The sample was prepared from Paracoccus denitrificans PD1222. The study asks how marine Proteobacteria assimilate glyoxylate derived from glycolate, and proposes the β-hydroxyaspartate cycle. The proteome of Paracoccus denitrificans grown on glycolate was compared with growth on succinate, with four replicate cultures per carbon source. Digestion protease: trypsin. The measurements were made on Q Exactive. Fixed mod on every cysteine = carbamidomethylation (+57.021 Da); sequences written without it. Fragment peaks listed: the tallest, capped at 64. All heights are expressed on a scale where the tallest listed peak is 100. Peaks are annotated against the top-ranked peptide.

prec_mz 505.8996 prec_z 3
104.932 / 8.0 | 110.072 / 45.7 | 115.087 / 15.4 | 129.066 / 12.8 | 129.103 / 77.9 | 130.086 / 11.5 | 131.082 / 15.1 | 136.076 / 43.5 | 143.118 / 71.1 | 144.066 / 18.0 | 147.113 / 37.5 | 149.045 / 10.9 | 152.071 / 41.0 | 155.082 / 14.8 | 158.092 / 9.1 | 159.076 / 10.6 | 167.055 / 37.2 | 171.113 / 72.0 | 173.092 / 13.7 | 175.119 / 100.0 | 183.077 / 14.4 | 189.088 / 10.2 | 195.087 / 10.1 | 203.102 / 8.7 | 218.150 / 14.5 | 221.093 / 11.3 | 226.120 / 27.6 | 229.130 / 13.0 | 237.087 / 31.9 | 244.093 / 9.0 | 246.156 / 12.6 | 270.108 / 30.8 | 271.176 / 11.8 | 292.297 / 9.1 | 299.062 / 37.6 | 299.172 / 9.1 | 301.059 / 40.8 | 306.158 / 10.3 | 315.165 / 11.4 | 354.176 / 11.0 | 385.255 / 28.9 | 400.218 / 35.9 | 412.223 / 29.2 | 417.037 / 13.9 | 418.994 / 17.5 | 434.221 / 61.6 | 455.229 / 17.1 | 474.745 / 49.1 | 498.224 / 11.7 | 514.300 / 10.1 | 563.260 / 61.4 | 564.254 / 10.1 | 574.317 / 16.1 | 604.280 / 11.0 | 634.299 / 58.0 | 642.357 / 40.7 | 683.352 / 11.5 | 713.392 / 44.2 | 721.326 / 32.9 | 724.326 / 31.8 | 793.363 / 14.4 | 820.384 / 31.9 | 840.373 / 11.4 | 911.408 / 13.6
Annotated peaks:
175.119 → y1 +R
306.158 → y2 +M
434.221 → y3 +Q
563.260 → y4 +E
634.299 → y5 +A
721.326 → y6 +S
226.120 → b3 +APG
354.176 → b4 +Q
455.229 → b5 +T
724.326 → b8 +PGD
158.092 → y1-NH3
244.093 → internal GDA
270.108 → internal PGD
Sequence: APGQTPGDASAEQMR (0.99)
PTMs: none
Elemental formula: C60H98N20O24S
Monoisotopic mass: 1514.6784 Da
Precursor error: -0.9 ppm
Explained intensity: 28%
Cleavages seen: 10 of 14
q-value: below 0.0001
Protein: Nitrite/sulfite reductase, hemoprotein beta-component, ferrodoxin domain protein (Pden_0655, A1AZS3)
Organism: Paracoccus denitrificans
Precursor neutral mass: 1514.677 Da
Further peaks fit a co-eluting peptide: VAQAGAEPLR/2 at m/z 506.28, with b2 171.113, b3 299.172, y3 385.255, y4 514.300, y6 642.357, y7 713.392